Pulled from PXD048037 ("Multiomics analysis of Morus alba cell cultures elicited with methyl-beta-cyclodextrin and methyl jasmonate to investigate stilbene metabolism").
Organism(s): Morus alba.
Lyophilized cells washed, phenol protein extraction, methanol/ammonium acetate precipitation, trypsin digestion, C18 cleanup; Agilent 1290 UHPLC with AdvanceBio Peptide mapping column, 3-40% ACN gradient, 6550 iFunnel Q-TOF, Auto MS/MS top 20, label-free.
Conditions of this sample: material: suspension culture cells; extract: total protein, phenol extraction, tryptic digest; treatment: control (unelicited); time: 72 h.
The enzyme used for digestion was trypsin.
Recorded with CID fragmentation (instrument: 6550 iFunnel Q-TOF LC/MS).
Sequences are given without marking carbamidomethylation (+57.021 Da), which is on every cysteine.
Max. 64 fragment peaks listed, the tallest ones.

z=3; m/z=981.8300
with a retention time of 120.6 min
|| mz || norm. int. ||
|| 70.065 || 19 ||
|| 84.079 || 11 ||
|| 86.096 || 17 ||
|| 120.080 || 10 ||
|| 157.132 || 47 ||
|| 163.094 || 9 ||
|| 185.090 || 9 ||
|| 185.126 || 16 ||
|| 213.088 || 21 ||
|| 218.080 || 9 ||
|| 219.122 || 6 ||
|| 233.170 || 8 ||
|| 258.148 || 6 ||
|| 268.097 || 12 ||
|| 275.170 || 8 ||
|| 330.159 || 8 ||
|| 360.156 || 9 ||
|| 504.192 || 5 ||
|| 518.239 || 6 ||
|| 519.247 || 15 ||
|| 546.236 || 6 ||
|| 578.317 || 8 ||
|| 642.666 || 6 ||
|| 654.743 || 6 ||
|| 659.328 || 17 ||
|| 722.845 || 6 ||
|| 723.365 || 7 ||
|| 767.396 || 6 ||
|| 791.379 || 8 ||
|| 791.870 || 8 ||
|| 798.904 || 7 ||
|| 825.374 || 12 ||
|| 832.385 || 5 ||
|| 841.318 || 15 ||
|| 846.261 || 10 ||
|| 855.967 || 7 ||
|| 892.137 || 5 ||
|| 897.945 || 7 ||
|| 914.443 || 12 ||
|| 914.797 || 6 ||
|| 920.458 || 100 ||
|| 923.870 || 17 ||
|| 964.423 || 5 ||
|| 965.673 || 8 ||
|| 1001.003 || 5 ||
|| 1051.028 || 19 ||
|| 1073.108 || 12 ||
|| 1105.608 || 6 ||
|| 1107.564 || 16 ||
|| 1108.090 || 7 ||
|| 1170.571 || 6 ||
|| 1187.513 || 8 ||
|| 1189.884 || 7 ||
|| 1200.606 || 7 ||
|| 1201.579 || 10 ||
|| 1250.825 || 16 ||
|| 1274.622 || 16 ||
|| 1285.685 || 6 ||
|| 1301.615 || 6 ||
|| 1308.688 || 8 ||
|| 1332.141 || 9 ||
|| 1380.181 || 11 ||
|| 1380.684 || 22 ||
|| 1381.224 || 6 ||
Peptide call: AIPDFWLTAFLSHPALSELLSDEDQK, probability 0.90
PTMs: none
Theoretical neutral mass: 2942.4702 Da
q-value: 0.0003
Source protein: Protein SET (L484_015928, W9RA90)
Location: 76-101
Residues whose order the peaks leave open: A1-I2, P3-F5, T8-S12, H13-P14, A15-D22, E23-D24, Q25-K26
Fragment annotation: 70.065 [imm P], 86.096 [imm L/I], 120.080 [imm F], 157.132 [a2], 185.126 [b2], 258.148 [y2-17], 275.170 [y2], 360.156 [internal-PDF], 519.247 [y4], 546.236 [internal-PDFW], 791.379 [y14^2], 798.904 [b14^2], 920.458 [y24^3], 1051.028 [y19^2], 1107.564 [y20^2], 1200.606 [y21^2], 1380.181 [y24^2], 1380.684 [y24^2 M+1]